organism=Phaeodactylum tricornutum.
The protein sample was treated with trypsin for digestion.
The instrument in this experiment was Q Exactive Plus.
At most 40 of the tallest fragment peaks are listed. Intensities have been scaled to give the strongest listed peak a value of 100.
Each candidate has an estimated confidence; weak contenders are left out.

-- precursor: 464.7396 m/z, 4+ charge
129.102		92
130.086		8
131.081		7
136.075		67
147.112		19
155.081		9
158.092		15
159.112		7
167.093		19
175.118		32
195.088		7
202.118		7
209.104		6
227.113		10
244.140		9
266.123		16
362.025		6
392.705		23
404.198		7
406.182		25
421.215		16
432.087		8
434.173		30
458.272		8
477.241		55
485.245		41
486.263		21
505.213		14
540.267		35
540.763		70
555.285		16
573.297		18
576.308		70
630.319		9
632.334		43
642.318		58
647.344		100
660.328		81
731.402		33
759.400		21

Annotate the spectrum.
- 175.118: y1
- 477.241: y4
- 576.308: y5
- 647.344: y6
- 392.705: y7++
- 421.215: y8++
- 485.245: y10++
- 642.318: y13++
- 244.140: b2
- 486.263: b4
- 573.297: b5
- 660.328: b6
- 759.400: b7
- 158.092: y1-NH3
- 630.319: y6-NH3
- 540.267: y11-H2O++
- 540.763: y11-NH3++
- 227.113: b2-NH3
- 555.285: b5-H2O
- 458.272: a4
- 632.334: a6
- 731.402: a7
- 167.093: internal-GH-CO
- 195.088: internal-GH
- 209.104: internal-HA
- 266.123: internal-AGH

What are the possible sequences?
SRLESSVQGAGHAVSNTR 99%

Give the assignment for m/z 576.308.
m/z 576.308, ion y5, the last 5 residues (VSNTR), charge 1+.